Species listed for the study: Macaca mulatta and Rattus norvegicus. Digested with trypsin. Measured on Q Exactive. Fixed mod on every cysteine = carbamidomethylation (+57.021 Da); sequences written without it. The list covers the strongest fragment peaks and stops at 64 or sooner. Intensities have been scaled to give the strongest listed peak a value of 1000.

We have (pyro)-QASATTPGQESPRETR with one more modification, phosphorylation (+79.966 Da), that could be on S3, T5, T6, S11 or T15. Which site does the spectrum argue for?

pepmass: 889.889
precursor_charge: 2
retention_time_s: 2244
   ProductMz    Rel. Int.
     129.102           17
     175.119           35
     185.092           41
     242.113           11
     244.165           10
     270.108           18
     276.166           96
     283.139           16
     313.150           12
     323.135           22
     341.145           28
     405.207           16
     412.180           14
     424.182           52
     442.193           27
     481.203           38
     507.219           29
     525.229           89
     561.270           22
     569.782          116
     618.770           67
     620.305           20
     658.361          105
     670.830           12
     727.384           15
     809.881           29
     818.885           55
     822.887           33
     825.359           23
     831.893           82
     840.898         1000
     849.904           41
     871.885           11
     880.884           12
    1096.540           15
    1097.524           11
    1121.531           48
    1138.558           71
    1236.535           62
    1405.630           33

The modification resides on S11; written in full, (pyro)-QASATTPGQES(ph)PRETR. On the basis of y2 at 276.166, y3 at 405.207 and y5 at 658.361, the site that fits is S11, not T15. Ion evidence (y10 2+ at 618.770 and y10 at 1236.535) fits S11, not T6. ion(s): b5 at 442.193, y10 2+ at 618.770 and y10 at 1236.535 | fits: S11 | does not fit: T5.

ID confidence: secure, 99%
What each peak is: 840.898 -> precursor-H3PO4 2+, 569.782 -> y10-H3PO4 2+, 658.361 -> y5, 276.166 -> y2, 525.229 -> b6-H2O, 1138.558 -> y10-H3PO4, 618.770 -> y10 2+, 1236.535 -> y10, 424.182 -> b5-H2O, 175.119 -> y1, 1405.630 -> b14-H3PO4, 341.145 -> b4, 442.193 -> b5, 323.135 -> b4-H2O, 620.305 -> y11-H3PO4 2+, 270.108 -> b3, 283.139 -> int(PGQ), 405.207 -> y3, 727.384 -> y6-H3PO4, 412.180 -> int(PGQE), 670.830 -> y12-H3PO4 2+, 313.150 -> a4, 880.884 -> precursor-H2O 2+, 242.113 -> a3